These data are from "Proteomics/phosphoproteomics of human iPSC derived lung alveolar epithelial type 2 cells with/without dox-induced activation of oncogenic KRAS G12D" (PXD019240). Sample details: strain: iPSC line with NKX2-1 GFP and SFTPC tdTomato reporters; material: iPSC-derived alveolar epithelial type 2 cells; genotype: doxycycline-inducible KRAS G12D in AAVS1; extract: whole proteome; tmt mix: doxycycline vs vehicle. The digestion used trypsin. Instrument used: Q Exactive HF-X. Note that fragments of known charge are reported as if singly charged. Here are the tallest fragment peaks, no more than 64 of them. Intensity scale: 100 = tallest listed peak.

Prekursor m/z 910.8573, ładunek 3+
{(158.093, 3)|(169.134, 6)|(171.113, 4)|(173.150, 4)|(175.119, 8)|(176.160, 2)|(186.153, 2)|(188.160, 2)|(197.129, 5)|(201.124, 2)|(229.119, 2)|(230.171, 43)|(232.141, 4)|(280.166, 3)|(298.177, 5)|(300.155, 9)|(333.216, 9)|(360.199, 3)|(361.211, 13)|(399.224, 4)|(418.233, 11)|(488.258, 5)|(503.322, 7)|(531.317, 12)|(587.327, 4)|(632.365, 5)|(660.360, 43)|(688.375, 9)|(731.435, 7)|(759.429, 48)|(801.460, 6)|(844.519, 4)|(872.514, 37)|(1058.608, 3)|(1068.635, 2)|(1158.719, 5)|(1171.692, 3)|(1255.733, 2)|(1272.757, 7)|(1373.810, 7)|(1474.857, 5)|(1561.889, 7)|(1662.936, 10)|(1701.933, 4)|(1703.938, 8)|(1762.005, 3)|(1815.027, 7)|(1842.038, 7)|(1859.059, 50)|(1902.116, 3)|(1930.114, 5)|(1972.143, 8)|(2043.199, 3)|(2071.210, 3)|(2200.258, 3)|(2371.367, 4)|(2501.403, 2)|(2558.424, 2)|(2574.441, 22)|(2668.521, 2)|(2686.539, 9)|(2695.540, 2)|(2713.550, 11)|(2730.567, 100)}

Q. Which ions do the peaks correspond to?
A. 175.119: y1, 232.141: y2, 360.199: y3, 488.258: y4, 587.327: y5, 688.375: y6, 801.460: y7, 1158.719: y8, 1272.757: y9, 1373.810: y10, 1474.857: y11, 1561.889: y12, 1662.936: y13, 1762.005: y14, 1859.059: y15, 1972.143: y16, 2071.210: y17, 2200.258: y18, 361.211: b1, 418.233: b2, 531.317: b3, 660.360: b4, 759.429: b5, 872.514: b6, 1068.635: b8, 1930.114: b14, 2043.199: b15, 2371.367: b18, 158.093: y1-NH3, 1255.733: y9-NH3, 1842.038: y15-NH3, 333.216: a1, 503.322: a3, 632.365: a4, 731.435: a5, 844.519: a6, 1902.116: a14, 2730.567: p, 169.134: internal PV-CO, 171.113: internal GL, 197.129: internal PV, 201.124: internal VT, 229.119: internal EV, 280.166: internal PVT-H2O, 298.177: internal PVT, 300.155: internal GLE, 399.224: internal GLEV, 230.171: tag ion

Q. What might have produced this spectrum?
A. [+229.1629]-MGLEVIPVTSTTNK[+229.1629]ITVQQGR
How sure: 0.99